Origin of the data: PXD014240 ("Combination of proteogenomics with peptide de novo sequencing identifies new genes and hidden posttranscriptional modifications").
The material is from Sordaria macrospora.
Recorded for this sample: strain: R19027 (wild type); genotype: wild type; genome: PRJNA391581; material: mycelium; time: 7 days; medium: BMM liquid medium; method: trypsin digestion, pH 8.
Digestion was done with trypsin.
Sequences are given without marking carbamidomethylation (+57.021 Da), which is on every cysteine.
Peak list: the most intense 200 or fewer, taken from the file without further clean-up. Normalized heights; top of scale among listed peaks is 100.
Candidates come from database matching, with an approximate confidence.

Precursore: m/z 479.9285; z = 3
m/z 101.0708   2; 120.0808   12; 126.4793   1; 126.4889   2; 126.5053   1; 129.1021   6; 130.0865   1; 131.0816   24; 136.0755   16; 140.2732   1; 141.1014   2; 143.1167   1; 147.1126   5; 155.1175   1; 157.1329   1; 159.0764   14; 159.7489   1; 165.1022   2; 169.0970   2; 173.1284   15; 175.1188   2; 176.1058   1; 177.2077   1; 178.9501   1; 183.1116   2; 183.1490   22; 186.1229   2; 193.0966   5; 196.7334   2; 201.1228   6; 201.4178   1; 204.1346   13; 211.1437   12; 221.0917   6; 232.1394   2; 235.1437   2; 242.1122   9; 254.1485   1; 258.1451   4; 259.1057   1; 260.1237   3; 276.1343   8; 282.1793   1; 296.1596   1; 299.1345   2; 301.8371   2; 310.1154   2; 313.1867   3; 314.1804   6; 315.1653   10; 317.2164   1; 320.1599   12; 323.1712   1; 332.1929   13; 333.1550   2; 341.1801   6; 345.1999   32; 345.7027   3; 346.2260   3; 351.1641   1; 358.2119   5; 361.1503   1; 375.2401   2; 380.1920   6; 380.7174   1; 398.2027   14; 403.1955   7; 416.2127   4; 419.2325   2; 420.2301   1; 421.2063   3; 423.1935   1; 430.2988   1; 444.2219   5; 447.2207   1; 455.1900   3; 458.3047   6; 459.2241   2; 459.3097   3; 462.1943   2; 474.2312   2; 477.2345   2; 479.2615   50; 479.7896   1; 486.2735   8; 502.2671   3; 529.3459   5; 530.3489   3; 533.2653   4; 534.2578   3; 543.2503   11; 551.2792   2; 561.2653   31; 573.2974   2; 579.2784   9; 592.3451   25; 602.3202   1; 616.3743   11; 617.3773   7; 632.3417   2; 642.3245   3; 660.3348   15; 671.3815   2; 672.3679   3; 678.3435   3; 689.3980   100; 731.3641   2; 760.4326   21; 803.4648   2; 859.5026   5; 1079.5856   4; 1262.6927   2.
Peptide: SATVGYVAPIFQGK, 0.99
Modified residues: none
Formula: C67H104N16O19
Calculated mass: 1436.7664 Da
Precursor mass error: -1.9 ppm
Bond coverage: 11 of 13
Source protein: NAD-specific glutamate dehydrogenase (SMACR_01896, A0A8S8ZTD9)
Taxon: Sordaria macrospora
Measured neutral mass: 1436.764 Da
Assigned peaks: 147.1126 [y1], 204.1346 [y2], 332.1929 [y3], 592.3451 [y5], 689.3980 [y6], 345.1999 [y6²⁺], 760.4326 [y7], 380.7174 [y7²⁺], 859.5026 [y8], 1079.5856 [y10], 159.0764 [b2], 260.1237 [b3], 416.2127 [b5], 579.2784 [b6], 678.3435 [b7], 129.1021 [y1-H2O], 130.0865 [y1-NH3], 186.1229 [y2-H2O], 314.1804 [y3-H2O], 315.1653 [y3-NH3], 672.3679 [y6-NH3], 242.1122 [b3-H2O], 341.1801 [b4-H2O], 398.2027 [b5-H2O], 561.2653 [b6-H2O], 660.3348 [b7-H2O], 731.3641 [b8-H2O], 131.0816 [a2], 551.2792 [a6], 141.1014 [int(AP-CO)], 169.0970 [int(AP)], 173.1284 [int(TV-CO)], 183.1116 [int(TV-H2O)], 183.1490 [int(PI-CO)], 193.0966 [int(GY-CO)], 201.1228 [int(TV)], 211.1437 [int(PI)], 221.0917 [int(GY)], 258.1451 [int(TVG)], 276.1343 [int(FQ)], 282.1793 [int(API)], 320.1599 [int(VGY)], 333.1550 [int(FQG)], 358.2119 [int(PIF)], 421.2063 [int(TVGY)], 486.2735 [int(PIFQ)], 101.0708 [Imm-Q], 120.0808 [Imm-F], 136.0755 [Imm-Y], 345.7027 [y6²⁺ M+1]